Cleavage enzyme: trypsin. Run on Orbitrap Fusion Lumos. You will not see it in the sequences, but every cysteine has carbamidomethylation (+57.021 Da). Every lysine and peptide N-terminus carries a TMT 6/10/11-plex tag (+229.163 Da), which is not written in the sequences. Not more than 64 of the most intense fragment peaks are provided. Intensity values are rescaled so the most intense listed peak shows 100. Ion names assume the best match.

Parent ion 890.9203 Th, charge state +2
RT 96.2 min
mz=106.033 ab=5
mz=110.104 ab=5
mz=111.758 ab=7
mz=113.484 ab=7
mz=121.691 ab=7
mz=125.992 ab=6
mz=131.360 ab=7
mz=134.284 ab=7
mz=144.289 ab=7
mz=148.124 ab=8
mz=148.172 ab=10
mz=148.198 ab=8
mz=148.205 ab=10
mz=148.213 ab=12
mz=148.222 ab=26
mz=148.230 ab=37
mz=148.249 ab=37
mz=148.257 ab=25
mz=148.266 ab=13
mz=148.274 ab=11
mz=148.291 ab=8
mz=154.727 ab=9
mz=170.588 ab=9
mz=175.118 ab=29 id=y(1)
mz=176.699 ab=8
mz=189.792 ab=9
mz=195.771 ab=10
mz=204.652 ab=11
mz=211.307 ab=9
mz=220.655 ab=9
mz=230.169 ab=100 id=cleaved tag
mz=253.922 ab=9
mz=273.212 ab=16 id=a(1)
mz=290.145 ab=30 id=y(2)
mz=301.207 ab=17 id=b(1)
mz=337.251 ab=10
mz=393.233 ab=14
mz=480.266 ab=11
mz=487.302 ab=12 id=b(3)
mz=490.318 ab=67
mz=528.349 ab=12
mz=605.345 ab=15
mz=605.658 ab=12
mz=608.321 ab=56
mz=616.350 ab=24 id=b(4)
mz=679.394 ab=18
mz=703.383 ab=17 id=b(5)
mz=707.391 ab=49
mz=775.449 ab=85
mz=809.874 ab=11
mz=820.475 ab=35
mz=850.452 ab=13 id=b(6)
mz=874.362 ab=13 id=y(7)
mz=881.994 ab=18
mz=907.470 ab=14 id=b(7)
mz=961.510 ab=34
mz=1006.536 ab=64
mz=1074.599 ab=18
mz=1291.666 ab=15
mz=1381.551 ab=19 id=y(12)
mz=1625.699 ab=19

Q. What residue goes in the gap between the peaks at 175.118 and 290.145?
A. Peak-to-peak difference 115.027; matches aspartate (D), residue mass 115.027.

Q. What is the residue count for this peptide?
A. It has 14 residues.

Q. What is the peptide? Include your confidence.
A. AVSESFGPGEWDDR
Certainty: 99%